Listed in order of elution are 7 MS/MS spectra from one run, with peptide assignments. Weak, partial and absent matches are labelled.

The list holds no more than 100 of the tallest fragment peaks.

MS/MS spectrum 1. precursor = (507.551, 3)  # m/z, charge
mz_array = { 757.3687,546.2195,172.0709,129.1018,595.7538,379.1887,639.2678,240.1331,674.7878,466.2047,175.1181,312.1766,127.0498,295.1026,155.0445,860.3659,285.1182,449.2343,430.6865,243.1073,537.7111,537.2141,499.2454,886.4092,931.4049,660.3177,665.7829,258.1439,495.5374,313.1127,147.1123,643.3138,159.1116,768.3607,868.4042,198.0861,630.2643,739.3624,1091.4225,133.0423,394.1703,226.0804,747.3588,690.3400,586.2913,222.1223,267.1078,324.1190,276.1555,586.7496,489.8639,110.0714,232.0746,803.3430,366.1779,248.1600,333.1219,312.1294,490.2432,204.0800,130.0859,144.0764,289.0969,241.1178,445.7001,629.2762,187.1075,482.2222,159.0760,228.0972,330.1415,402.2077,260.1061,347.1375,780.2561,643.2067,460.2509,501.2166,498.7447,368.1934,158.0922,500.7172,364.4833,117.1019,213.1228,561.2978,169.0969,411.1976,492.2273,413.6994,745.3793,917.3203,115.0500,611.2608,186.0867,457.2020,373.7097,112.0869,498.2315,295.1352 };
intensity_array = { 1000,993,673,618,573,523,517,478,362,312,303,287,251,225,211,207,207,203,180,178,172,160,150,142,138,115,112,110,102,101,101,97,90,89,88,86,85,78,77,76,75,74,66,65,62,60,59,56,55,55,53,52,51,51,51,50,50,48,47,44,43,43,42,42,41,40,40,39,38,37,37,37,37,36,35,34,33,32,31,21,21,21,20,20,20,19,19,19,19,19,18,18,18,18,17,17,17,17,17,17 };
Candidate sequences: {"GNASVC(+57.02)AGC(+57.02)GHHHR as its M+1 isotope": 0.99}
PTMs: carbamidomethylation on C6 and carbamidomethylation on C9
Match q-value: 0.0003
Residues the ladder does not order: G1-N2
Fragment annotation: {"y1": 175.1181, "y2": 312.1766, "y3": 449.2343, "y4": 586.2913, "y5": 643.3138, "y6": 803.3430, "y7": 860.3659, "y7²⁺": 430.6865, "y8": 931.4049, "y8²⁺": 466.2047, "y9": 1091.4225, "y9²⁺": 546.2195, "y10²⁺": 595.7538, "y11²⁺": 639.2678, "y12²⁺": 674.7878, "b2": 172.0709, "b3": 243.1073, "b4": 330.1415, "y1-NH3": 158.0922, "y9-NH3²⁺": 537.7111, "y11-H2O²⁺": 630.2643, "y12-H2O²⁺": 665.7829, "b2-NH3": 155.0445, "b3-NH3": 226.0804, "b4-H2O": 312.1294, "b4-NH3": 313.1127, "b5-H2O": 411.1976, "b10-NH3": 917.3203, "a2": 144.0764, "p-H2O³⁺": 501.2166, "int. AS": 159.0760, "int. SV-CO": 159.1116, "int. SV-H2O": 169.0969, "int. NA": 186.0867, "int. SV": 187.1075, "int. C(+57.02)A-CO": 204.0800, "int. C(+57.02)A": 232.0746, "int. ASV-H2O": 240.1331, "int. ASV": 258.1439, "int. VC(+57.02)": 260.1061, "int. C(+57.02)AG": 289.0969, "int. SVC(+57.02)": 347.1375, "imm(H)": 110.0714, "imm(R-NH3)": 112.0869, "imm(C(cam))": 133.0423}

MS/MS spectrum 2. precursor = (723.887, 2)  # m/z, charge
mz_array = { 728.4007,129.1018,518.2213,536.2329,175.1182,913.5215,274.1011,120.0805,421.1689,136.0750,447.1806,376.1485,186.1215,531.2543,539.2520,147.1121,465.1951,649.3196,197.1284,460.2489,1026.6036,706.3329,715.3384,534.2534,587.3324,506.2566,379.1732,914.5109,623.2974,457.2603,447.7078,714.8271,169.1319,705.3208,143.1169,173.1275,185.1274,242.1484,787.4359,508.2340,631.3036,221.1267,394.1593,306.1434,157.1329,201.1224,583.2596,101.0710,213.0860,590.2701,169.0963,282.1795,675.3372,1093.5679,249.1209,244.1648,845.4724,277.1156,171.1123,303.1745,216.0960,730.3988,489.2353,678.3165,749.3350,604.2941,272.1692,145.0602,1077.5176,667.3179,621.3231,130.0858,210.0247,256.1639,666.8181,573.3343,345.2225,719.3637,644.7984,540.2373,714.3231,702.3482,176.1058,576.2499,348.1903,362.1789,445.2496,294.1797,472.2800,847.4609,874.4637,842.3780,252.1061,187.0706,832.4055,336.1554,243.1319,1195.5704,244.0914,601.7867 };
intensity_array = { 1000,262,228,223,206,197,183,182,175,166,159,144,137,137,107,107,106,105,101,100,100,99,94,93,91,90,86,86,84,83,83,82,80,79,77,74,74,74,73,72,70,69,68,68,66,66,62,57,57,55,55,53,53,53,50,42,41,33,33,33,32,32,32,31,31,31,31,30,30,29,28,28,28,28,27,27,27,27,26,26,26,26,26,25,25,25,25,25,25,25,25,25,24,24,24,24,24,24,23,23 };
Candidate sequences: {"SGEFLK(+57.02)PSVAAGAR": 0.90}
PTMs: carbamidomethylation on K6
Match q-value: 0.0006
Residues the ladder does not order: S1-G2, P7-V9, G12-A13
Fragment annotation: {"y1": 175.1182, "y3": 303.1745, "y5": 445.2496, "y8": 728.4007, "y9": 913.5215, "y9²⁺": 457.2603, "y10": 1026.6036, "y11²⁺": 587.3324, "b2": 145.0602, "b3": 274.1011, "b4": 421.1689, "b5": 534.2534, "b6": 719.3637, "b6-NH3": 702.3482, "a5": 506.2566, "int. VAA": 242.1484, "imm(F)": 120.0805}

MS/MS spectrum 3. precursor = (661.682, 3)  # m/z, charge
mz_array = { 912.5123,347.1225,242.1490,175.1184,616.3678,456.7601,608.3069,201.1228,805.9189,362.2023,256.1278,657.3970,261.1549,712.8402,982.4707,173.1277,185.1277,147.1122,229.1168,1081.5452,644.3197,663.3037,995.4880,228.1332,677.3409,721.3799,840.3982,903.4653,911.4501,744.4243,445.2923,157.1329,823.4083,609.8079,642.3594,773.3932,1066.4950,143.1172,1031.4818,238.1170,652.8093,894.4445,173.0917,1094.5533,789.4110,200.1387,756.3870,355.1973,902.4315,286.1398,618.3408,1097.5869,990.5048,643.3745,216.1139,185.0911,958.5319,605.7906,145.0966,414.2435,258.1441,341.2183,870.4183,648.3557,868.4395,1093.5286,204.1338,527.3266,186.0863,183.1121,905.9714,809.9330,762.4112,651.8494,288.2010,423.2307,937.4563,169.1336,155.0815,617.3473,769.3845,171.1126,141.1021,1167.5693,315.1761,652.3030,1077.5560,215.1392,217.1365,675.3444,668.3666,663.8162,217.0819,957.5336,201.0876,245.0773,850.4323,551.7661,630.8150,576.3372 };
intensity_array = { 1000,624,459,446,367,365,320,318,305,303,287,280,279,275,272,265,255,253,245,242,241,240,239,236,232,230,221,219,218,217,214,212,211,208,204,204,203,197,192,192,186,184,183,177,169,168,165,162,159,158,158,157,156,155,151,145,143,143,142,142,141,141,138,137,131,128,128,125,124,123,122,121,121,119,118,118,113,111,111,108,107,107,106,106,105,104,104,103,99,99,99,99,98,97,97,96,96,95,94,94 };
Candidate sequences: {"ATTVVDGLEGQPASPEK(+57.02)VK": 0.45, "ATTVVDGLEGQPASPEKVK(+57.02)": 0.15, "ATTVVDGLEGQPASPE(+57.02)KVK": 0.10}
The peaks do not settle the modification site.
Fragment annotation under the best match: {"y1": 147.1122, "y5": 657.3970, "y6": 744.4243, "y8": 912.5123, "y8²⁺": 456.7601, "y10": 1097.5869, "y14²⁺": 756.3870, "y15²⁺": 805.9189, "y17²⁺": 905.9714, "b2": 173.0917, "b7": 644.3197, "b2-H2O": 155.0815, "b3-H2O": 256.1278, "b4-H2O": 355.1973, "b9-H2O": 868.4395, "a2": 145.0966, "int. DGL": 286.1398}

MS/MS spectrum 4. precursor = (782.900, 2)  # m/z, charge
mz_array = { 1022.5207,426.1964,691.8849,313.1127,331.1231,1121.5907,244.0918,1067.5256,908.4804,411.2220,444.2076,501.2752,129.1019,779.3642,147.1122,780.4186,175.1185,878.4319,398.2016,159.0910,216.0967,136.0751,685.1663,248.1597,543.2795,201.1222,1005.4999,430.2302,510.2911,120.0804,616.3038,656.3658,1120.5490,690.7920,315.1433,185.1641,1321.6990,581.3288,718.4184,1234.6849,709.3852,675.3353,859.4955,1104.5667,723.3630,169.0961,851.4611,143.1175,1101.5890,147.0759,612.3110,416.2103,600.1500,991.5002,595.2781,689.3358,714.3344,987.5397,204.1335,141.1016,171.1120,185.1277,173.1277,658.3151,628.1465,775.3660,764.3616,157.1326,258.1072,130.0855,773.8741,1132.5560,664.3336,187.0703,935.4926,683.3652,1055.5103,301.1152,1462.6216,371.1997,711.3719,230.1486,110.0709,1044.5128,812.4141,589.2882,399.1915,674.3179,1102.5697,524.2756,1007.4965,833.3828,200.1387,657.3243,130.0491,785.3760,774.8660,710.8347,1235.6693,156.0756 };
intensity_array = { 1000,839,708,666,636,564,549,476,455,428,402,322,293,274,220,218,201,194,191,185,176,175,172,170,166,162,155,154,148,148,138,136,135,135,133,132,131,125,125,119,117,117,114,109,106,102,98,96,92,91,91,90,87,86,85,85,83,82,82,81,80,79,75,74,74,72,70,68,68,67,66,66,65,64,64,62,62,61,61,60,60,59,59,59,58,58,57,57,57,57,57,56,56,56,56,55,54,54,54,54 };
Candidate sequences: {"(+57.02)-ADSLVNGAAQAVYTK": 0.70}
Fragment annotation: {"y1": 147.1122, "y2": 248.1597, "y3": 411.2220, "y4": 510.2911, "y5": 581.3288, "y6": 709.3852, "y7": 780.4186, "y8": 851.4611, "y9": 908.4804, "y10": 1022.5207, "y11": 1121.5907, "y12": 1234.6849, "y13": 1321.6990, "b2": 244.0918, "b3": 331.1231, "b4": 444.2076, "b5": 543.2795, "b6": 657.3243, "b7": 714.3344, "b8": 785.3760, "b11": 1055.5103, "y1-H2O": 129.1019, "y1-NH3": 130.0855, "y2-H2O": 230.1486, "y10-NH3": 1005.4999, "y11-NH3": 1104.5667, "b3-H2O": 313.1127, "b4-H2O": 426.1964, "a2": 216.0967, "a4": 416.2103, "int. AV-CO": 143.1175, "int. AV": 171.1120, "int. SL-CO": 173.1277, "int. SL": 201.1222, "imm(Y)": 136.0751}

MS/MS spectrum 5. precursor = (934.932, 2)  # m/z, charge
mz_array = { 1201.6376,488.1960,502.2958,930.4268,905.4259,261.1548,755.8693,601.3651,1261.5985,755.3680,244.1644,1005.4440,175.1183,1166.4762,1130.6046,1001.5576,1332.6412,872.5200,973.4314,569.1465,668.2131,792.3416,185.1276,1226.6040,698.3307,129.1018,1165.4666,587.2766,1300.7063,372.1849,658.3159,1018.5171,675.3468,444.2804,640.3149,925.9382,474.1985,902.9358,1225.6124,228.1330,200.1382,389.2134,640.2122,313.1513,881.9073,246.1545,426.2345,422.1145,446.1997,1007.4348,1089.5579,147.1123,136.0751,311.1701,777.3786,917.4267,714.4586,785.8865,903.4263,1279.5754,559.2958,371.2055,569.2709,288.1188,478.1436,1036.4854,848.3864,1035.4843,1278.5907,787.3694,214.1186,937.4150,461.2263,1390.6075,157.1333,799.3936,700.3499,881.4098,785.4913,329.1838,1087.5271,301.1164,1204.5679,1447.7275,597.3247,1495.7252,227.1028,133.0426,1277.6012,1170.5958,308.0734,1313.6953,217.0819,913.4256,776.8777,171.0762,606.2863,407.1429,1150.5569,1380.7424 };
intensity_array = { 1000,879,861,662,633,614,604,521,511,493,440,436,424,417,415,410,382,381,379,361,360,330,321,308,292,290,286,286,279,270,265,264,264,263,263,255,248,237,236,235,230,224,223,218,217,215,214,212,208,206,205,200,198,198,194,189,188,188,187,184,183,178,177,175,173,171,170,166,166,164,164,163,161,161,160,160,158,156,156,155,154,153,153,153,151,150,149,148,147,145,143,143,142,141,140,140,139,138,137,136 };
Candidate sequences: no peptide assigned

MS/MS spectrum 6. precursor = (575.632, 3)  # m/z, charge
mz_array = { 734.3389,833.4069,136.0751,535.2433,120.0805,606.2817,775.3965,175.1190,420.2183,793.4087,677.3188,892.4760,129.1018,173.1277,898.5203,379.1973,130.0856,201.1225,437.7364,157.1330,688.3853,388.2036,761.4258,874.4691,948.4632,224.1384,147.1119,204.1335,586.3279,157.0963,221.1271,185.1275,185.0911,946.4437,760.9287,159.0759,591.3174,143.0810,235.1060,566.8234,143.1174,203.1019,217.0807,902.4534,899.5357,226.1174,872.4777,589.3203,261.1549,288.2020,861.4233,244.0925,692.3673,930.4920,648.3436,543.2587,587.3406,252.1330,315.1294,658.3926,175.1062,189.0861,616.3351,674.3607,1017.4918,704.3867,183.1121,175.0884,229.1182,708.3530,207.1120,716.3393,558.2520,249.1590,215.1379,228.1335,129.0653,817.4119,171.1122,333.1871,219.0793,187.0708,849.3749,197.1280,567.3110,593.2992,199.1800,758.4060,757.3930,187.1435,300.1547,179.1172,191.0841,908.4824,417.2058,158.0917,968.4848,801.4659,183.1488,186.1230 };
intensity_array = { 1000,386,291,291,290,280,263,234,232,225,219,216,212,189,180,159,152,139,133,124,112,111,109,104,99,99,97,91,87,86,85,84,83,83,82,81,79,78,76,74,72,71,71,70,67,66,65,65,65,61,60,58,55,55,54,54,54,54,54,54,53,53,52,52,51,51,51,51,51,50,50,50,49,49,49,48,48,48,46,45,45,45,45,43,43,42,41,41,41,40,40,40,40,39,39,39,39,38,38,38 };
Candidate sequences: {"M(+31.99)KSVITTVVGAADSASR": 0.80}
Fragment annotation: {"y1": 175.1190, "y3": 333.1871, "y4": 420.2183, "y5": 535.2433, "y6": 606.2817, "y7": 677.3188, "y8": 734.3389, "y9": 833.4069, "y9²⁺": 417.2058, "b5": 591.3174, "b6": 692.3673, "b7": 793.4087, "b8": 892.4760, "y1-NH3": 158.0917, "b7-H2O": 775.3965, "b7-H2O²⁺": 388.2036, "b8-H2O": 874.4691, "b8-H2O²⁺": 437.7364, "int. GA": 129.0653, "int. VG-CO": 129.1018, "int. AA": 143.0810, "int. VG": 157.0963, "int. SA": 159.0759, "int. TV-CO": 173.1277, "int. TT-CO": 175.1062, "int. TV-H2O": 183.1121, "int. TT-H2O": 185.0911, "int. AD": 187.0708, "int. IT-CO": 187.1435, "int. IT-H2O": 197.1280, "int. TV": 201.1225, "int. TT": 203.1019, "int. IT": 215.1379, "int. VGA": 228.1335, "int. GAAD": 315.1294}

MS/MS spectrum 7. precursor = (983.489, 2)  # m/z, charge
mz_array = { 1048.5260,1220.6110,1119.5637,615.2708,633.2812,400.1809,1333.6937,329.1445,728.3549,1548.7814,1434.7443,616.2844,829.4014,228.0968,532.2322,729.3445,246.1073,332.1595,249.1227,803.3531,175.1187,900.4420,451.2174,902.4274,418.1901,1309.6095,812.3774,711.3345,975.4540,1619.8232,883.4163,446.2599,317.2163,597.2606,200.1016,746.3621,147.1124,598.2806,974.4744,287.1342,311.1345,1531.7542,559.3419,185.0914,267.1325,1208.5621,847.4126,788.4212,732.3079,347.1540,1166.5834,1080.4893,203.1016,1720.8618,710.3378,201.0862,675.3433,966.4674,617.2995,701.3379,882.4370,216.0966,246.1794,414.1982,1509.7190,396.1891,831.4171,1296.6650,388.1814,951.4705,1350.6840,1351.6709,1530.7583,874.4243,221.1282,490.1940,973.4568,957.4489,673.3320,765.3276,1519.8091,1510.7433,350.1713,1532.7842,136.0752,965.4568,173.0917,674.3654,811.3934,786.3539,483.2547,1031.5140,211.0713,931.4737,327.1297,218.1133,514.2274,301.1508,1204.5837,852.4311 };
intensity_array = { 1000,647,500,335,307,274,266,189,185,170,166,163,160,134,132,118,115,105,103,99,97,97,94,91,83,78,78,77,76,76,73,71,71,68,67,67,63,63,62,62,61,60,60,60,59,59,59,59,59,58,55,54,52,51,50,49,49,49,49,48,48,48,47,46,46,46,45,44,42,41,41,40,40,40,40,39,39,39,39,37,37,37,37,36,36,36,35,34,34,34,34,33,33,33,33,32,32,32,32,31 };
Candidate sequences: {"(+57.02)-STTANTLTAPYNDLEAVK": 0.70}
Fragment annotation: {"y1": 147.1124, "y2": 246.1794, "y3": 317.2163, "y4": 446.2599, "y5": 559.3419, "y6": 674.3654, "y7": 788.4212, "y8": 951.4705, "y9": 1048.5260, "y10": 1119.5637, "y11": 1220.6110, "y12": 1333.6937, "y13": 1434.7443, "y14": 1548.7814, "y15": 1619.8232, "y16": 1720.8618, "b2": 246.1073, "b3": 347.1540, "b4": 418.1901, "b5": 532.2322, "b6": 633.2812, "b7": 746.3621, "b8": 847.4126, "y14-H2O": 1530.7583, "y14-NH3": 1531.7542, "y16-NH3²⁺": 852.4311, "b2-H2O": 228.0968, "b3-H2O": 329.1445, "b4-H2O": 400.1809, "b5-H2O": 514.2274, "b6-H2O": 615.2708, "b7-H2O": 728.3549, "b7-NH3": 729.3445, "b8-H2O": 829.4014, "b9-H2O": 900.4420, "a2": 218.1133, "p-H2O²⁺": 974.4744, "int. TA": 173.0917, "int. TT-H2O": 185.0914, "int. EA": 201.0862, "int. TT": 203.1016, "int. NT": 216.0966, "int. TAN": 287.1342, "int. APY": 332.1595, "int. TTAN": 388.1814, "int. PYND": 490.1940, "imm(Y)": 136.0752}

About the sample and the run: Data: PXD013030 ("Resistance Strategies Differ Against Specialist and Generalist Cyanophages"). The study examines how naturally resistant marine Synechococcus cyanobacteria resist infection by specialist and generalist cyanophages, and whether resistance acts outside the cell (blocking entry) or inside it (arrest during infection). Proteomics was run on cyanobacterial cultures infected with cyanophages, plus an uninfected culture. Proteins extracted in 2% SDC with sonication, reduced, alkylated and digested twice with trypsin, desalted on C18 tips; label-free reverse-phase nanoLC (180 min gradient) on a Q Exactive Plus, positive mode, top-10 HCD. Experimental condition: organism: Synechococcus; treatment: cyanophage infection. Cleaved with trypsin. Fragmentation = HCD.